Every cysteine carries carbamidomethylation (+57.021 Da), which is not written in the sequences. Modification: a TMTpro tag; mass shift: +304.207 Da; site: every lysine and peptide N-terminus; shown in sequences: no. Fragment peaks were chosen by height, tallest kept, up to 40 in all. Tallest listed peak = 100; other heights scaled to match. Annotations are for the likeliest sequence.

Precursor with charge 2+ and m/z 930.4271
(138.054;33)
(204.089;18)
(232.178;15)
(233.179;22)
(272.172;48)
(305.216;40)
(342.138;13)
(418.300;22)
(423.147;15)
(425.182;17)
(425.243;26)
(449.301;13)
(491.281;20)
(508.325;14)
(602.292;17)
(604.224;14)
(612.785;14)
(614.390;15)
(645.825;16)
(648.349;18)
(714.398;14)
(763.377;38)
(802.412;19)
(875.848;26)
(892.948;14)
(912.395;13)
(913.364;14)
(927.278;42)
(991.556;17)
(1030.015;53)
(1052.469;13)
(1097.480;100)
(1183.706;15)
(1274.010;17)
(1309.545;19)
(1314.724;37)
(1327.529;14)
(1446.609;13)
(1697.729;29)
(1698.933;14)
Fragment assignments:
1097.48: y10
1327.53: y12 +DD
418.30: b1 +L
648.35: b3 +DD
763.38: b4 +D
305.22: cleaved tag
Ranking:
* LDDDGPYSGPFCGR 90%
Chemical formula: C74[13C]7H119N19[15N]2O27S | Mass error: -4.5 ppm | Explained intensity: 25% | Cleavages seen: 4 of 13 | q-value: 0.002 | Source protein: SAM domain-containing protein SAMSN-1 (SAMSN1, Q9NSI8) | Protein positions: 154-167 | Protein's organism: Homo sapiens | Stretches of unproven order: G5-R14

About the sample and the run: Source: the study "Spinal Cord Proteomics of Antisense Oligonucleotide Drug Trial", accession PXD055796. The analysed material came from Homo sapiens. Experimental condition: run type: fraction series; material: spinal cord tissue; extract: high-pH reversed-phase peptide fraction; fraction: 55. enzyme=trypsin. Fragmentation was carried out by HCD, with Orbitrap Astral as the instrument.